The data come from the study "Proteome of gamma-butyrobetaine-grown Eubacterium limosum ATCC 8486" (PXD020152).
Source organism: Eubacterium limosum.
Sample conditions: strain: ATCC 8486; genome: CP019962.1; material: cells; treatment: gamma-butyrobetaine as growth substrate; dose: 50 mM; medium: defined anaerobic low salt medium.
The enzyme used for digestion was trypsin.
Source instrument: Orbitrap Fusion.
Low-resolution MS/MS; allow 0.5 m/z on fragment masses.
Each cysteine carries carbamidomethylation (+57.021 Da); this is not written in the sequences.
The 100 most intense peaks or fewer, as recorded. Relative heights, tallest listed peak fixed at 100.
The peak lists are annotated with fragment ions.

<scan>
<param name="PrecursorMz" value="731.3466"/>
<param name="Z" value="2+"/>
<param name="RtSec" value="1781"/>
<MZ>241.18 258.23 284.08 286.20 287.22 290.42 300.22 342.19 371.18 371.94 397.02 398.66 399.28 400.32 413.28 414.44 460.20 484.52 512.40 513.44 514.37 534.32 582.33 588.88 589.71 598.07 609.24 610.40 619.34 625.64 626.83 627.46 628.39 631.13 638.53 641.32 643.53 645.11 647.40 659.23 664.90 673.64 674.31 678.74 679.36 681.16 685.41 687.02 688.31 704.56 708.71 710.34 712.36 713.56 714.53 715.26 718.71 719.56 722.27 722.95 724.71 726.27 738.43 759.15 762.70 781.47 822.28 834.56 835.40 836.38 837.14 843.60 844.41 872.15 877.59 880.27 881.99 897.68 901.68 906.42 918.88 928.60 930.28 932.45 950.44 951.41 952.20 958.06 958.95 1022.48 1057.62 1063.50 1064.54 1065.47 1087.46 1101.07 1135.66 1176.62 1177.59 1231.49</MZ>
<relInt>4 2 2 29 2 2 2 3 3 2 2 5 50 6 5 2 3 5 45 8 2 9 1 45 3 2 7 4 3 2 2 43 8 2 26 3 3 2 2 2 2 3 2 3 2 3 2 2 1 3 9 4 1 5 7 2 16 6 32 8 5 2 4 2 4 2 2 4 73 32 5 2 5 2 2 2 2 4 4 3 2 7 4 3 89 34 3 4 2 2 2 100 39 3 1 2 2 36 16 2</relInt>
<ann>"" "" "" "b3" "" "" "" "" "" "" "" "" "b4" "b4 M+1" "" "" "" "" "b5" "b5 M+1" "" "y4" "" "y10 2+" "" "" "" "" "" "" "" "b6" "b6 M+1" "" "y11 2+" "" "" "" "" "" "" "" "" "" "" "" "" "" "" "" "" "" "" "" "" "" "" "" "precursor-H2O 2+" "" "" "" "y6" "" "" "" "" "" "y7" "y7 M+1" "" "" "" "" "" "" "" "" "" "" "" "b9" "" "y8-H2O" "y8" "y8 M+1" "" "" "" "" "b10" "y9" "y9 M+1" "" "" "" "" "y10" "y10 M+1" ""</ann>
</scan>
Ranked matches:
- DAVIIDPGFEDDR - high
Monoisotopic mass: 1460.6783 Da
Precursor error: +0.2 ppm
Cleavages seen: 8 of 12
Neutral mass: 1460.679 Da